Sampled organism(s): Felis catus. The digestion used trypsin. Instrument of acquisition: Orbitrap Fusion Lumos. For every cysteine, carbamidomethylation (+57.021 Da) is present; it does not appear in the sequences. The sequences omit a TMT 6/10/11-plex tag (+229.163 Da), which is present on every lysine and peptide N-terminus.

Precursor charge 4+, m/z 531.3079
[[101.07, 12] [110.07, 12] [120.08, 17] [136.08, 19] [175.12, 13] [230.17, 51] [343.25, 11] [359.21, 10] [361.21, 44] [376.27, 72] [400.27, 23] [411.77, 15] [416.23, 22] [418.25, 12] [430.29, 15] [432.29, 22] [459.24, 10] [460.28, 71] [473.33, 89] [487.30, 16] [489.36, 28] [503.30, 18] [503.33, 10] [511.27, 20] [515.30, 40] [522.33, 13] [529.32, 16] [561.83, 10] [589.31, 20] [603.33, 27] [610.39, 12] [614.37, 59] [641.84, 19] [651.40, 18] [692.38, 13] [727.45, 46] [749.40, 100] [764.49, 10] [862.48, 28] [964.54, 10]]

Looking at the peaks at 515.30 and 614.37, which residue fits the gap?
That is a gap of 99.07, so it matches valine (V) (residue mass 99.07).

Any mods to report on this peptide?
No.

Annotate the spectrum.
110.07 → Imm-H
230.17 → cleaved tag
376.27 → y1
416.23 → b2
473.33 → y2
487.30 → a3
515.30 → b3
561.83 → y8 2+
610.39 → y3
614.37 → b4
641.84 → y9 2+
727.45 → b5

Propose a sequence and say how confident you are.
ADVVLLCGDLNLHPK, confident, 99%